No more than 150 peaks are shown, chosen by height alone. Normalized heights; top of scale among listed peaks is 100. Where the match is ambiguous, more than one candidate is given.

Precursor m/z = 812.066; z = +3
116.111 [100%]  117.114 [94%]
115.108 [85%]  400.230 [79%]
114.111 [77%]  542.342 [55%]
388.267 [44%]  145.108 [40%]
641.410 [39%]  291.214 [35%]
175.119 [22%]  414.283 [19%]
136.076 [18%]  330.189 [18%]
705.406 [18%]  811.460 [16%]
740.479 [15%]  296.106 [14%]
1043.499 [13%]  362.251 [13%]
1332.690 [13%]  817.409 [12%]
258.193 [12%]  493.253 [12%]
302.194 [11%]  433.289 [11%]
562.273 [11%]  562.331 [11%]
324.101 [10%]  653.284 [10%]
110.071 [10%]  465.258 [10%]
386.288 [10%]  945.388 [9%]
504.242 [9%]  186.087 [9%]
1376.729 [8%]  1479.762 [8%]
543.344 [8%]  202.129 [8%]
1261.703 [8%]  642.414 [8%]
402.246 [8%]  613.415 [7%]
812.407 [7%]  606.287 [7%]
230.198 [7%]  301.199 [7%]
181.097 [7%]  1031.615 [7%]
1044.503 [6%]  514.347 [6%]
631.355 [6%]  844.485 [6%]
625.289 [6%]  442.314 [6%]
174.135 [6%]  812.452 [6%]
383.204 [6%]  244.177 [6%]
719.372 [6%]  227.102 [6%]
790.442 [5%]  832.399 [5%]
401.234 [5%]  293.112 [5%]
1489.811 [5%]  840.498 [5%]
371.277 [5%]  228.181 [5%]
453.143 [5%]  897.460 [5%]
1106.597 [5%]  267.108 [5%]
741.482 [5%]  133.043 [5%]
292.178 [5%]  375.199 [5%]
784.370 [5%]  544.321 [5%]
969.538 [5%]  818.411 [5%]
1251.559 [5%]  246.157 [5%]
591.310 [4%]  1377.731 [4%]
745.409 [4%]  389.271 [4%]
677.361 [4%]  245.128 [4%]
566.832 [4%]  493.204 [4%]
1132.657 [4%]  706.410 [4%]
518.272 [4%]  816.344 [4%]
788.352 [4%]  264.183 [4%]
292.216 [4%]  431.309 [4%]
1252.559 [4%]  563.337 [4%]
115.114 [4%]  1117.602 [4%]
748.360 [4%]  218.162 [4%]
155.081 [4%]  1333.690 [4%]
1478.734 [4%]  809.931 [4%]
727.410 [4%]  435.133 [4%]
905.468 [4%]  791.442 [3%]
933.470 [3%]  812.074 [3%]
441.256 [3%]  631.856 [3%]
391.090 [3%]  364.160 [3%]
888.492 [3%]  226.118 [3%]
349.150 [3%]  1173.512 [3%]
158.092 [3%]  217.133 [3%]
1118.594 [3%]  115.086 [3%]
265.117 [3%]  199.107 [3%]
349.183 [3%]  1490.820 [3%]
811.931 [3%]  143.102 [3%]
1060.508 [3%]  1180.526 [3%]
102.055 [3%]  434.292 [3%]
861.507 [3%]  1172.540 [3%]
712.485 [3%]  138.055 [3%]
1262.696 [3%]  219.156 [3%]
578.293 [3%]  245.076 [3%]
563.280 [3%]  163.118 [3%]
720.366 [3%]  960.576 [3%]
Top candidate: (+144.10)-GQYC(+57.02)YELDETAVRPGYPK(+144.10) (high)
Mods: an iTRAQ 4-plex tag on the N-terminus, carbamidomethylation on C4 and an iTRAQ 4-plex tag on K18 | Molecular formula: C103[13C]6H164N26[15N]2O33S | Calculated monoisotopic mass: 2433.1878 Da | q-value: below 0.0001 | Precursor neutral mass: 2433.176 Da
Peaks accounted for:
291.214 → y1
388.267 → y2
705.406 → y5
861.507 → y6
960.576 → y7
1031.615 → y8
1132.657 → y9
566.832 → y9^2
1261.703 → y10
631.355 → y10^2
1376.729 → y11
1489.811 → y12
745.409 → y12^2
809.931 → y13^2
202.129 → b1
330.189 → b2
493.253 → b3
653.284 → b4
816.344 → b5
945.388 → b6
844.485 → y6-NH3
174.135 → a1
302.194 → a2
465.258 → a3
625.289 → a4
788.352 → a5
812.074 → precursor^3
435.133 → int(C(+57.02)YE-H2O)
453.143 → int(C(+57.02)YE)
102.055 → E immonium
133.043 → C(cam) immonium
136.076 → Y immonium
145.108 → tag ion
114.111 → tag reporter
115.108 → tag reporter
115.114 → tag reporter
116.111 → tag reporter
117.114 → tag reporter
292.216 → y1 isotope
389.271 → y2 isotope
631.856 → y10^2 isotope
706.410 → y5 isotope
812.407 → precursor^3 isotope
1262.696 → y10 isotope
1377.731 → y11 isotope
1490.820 → y12 isotope

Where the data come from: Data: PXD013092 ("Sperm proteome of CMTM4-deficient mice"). Source organism: Mus musculus. Sample details: material: sperm; itraq mix: Cmtm4 knockout and wild type. The proteins underwent trypsin digestion. Run on Q Exactive.